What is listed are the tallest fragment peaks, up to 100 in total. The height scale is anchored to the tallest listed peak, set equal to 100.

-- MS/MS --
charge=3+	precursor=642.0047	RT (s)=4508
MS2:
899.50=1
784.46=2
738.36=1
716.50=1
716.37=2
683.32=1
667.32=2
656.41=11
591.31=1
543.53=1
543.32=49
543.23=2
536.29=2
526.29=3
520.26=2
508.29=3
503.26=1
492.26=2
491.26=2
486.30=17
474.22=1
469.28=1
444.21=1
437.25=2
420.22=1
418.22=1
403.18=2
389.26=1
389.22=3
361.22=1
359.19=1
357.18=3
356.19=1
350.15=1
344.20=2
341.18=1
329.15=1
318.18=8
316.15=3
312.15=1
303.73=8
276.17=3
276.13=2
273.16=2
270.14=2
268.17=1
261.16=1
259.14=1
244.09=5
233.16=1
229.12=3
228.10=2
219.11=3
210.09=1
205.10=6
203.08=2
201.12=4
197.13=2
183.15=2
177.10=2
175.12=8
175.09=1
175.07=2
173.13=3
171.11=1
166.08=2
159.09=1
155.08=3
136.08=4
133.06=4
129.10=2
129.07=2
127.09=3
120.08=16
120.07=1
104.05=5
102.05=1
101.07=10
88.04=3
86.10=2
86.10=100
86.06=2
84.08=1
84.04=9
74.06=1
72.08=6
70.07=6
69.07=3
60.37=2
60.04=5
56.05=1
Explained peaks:
86.10	immonium L/I
543.32	y5
486.30	y4
120.08	immonium F
656.41	y6
101.07	immonium Q
84.04	immonium Q-NH3
175.12	y1
318.18	b3
205.10	b2
70.07	immonium P
244.09	internal DQ
60.04	immonium S
104.05	immonium M
201.12	internal SL
155.08	internal GP
219.11	internal FA
229.12	internal LD
127.09	internal GP-CO
88.04	immonium D
173.13	internal SL-CO
389.22	internal GLFA
526.29	y5-NH3
508.29	a5
316.15	internal SLD
276.17	y2
357.18	internal LDQ
667.32	b6
403.18	internal SSLD
536.29	b5
784.46	y7
177.10	a2
203.08	internal AM
175.07	internal SS
175.09	internal AM-CO
444.21	internal SLDQ
259.14	y2-NH3
261.16	internal LF
350.15	internal FAM
469.28	y4-NH3
233.16	internal LF-CO
74.06	immonium T
171.11	internal GL
899.50	y8
738.36	b7
268.17	internal IGP
First choice: FGLFAMASSLDQIGPLTR
P(correct): 0.99
Runners-up: none found
Formula: C87H138N22O25S; Error: -0.1 ppm; Share of listed intensity explained: 79%; Protein: Glutamyl-tRNA(Gln) amidotransferase subunit A (gatA, A0ABM9MRG3); Taxon: Fructobacillus tropaeoli; Observed mass: 1922.992 Da

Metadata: Source species: Fructobacillus tropaeoli. The study examines how the lactic acid bacterium Fructobacillus tropaeoli CRL 2034 makes selenoproteins. Cells were grown with 0 or 5 ppm selenium, and their cell-free extracts were separated by size-exclusion chromatography with selenium detection by ICP-MS. The main selenium peak was then digested and analysed by shotgun proteomics. Sample conditions: strain: CRL 2034; material: cell-free extract; medium: MRSf; time: 24 h growth; extract: size-exclusion chromatography selenium peak fraction, trypsin digest. The sample was digested using trypsin. Spectra were recorded on Q Exactive HF using HCD fragmentation.